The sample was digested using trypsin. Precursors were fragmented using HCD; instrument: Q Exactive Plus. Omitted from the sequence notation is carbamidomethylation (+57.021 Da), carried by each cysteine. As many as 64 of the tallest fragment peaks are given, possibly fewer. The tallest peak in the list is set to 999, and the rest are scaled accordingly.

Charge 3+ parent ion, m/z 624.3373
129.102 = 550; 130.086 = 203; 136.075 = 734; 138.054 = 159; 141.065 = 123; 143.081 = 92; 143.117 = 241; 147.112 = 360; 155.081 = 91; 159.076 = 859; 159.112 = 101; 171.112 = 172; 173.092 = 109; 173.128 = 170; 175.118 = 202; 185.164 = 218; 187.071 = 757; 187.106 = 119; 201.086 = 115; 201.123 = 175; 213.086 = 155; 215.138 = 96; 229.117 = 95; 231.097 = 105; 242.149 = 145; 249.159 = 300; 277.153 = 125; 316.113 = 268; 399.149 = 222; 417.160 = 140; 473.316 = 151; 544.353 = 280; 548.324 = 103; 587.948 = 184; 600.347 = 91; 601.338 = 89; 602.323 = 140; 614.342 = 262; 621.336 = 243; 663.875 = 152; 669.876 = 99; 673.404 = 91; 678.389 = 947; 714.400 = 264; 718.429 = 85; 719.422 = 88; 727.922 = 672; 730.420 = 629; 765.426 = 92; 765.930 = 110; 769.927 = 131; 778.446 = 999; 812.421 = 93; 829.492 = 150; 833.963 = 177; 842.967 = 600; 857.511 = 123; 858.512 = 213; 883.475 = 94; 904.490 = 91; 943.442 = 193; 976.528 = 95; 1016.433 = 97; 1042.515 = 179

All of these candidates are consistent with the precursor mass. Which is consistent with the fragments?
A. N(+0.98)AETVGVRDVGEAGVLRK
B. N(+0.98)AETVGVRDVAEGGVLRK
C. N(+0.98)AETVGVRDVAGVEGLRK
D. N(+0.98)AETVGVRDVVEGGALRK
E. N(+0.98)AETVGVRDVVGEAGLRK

Best fit: E

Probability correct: 98%
Ions assigned: y1-H2O 129.102, y1-NH3 130.086, internal GL-CO 143.117, y1 147.112, a2 159.076, internal GL 171.112, internal AE-CO 173.092, internal TV-CO 173.128, b2 187.071, internal AE 201.086, internal TV 201.123, internal ET-H2O 213.086, internal ET 231.097, internal AGL 242.149, b3 316.113, b4-H2O 399.149, b4 417.160, y4 473.316, y5 544.353, y11(2+) 600.347, y13-NH3(2+) 669.876, y6 673.404, y13(2+) 678.389, y14(2+) 727.922, y7 730.420, y15-NH3(2+) 769.927, y15(2+) 778.446, y8 829.492, y16-H2O(2+) 833.963, y16(2+) 842.967, b9 943.442, b10 1042.515